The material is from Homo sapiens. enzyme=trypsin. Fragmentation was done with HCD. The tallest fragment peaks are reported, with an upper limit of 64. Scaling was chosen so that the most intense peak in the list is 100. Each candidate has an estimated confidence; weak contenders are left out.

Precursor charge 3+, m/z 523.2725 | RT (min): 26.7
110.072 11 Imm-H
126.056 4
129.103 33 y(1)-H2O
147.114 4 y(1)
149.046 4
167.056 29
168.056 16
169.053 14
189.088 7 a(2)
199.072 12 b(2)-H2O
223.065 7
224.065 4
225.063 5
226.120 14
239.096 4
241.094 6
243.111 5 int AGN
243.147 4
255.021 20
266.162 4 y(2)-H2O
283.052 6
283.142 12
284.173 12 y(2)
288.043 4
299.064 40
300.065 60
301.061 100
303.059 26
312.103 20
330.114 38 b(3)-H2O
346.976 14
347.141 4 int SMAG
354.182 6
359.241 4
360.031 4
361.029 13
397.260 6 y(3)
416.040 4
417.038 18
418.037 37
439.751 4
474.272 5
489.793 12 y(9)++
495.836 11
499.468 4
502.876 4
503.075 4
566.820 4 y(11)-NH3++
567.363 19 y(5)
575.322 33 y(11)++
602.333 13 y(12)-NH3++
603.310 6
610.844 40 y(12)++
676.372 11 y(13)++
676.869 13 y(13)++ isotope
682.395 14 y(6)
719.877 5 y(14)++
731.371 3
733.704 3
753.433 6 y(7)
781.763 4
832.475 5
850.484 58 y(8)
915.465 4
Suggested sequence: ESMAGNKPAN[+0.9840]AVLHK, very strong
Precursor error: +8.4 ppm
Intensity explained: 40%
Bonds covered: 12 of 14
Protein: Chromodomain-helicase-DNA-binding protein 4 (CHD4, Q14839)
Position in protein: 1838-1852
Protein's organism: Homo sapiens
Stretches of unproven order: G5-N6, A11-V12